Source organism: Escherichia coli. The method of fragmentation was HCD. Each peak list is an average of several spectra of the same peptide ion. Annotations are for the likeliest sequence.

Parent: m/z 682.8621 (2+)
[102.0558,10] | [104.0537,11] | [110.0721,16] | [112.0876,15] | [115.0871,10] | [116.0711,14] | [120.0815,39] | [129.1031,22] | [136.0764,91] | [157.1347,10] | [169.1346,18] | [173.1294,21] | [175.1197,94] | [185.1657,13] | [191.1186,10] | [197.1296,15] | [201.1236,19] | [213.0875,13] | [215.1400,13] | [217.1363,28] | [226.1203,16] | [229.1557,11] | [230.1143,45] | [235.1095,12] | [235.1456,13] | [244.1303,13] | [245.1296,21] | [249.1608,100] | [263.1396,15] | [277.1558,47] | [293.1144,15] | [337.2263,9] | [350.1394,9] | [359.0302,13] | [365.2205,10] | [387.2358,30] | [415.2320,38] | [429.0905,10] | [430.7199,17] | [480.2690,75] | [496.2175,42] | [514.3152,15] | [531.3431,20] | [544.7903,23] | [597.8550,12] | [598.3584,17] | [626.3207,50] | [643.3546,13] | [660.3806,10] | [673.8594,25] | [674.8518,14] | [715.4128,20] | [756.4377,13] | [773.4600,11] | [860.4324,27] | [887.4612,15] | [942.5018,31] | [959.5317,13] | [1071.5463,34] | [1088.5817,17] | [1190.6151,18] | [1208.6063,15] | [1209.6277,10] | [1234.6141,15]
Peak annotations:
- 249.1608: a2
- 175.1197: y1
- 136.0764: imm. Y
- 480.2690: y8 2+
- 626.3207: y10 2+
- 277.1558: b2
- 1071.5463: y9-NH3
- 942.5018: y8-NH3
- 387.2358: y6 2+
- 673.8594: precursor-H2O 2+
- 544.7903: y9 2+
- 173.1294: internal-SL-CO
- 531.3431: y4
- 201.1236: internal-SL
- 1190.6151: b10
- 1088.5817: y9
- 1234.6141: y10-NH3
- 293.1144: internal-YE
- 112.0876: imm. R-NH3
- 514.3152: y4-NH3
- 959.5317: y8
- 643.3546: y5-NH3
- 756.4377: y6-NH3
- 773.4600: y6
- 102.0558: imm. E
- 660.3806: y5
- 350.1394: internal-YEG
Ranked matches:
- IYEGELESLRR: almost certain
Monoisotopic mass: 1363.7096 Da | Backbone bonds with an ion: 7 of 10 | Protein: Translation initiation factor IF-2 (infB, P0A705) | Position in protein: 837-847 | Species: Escherichia coli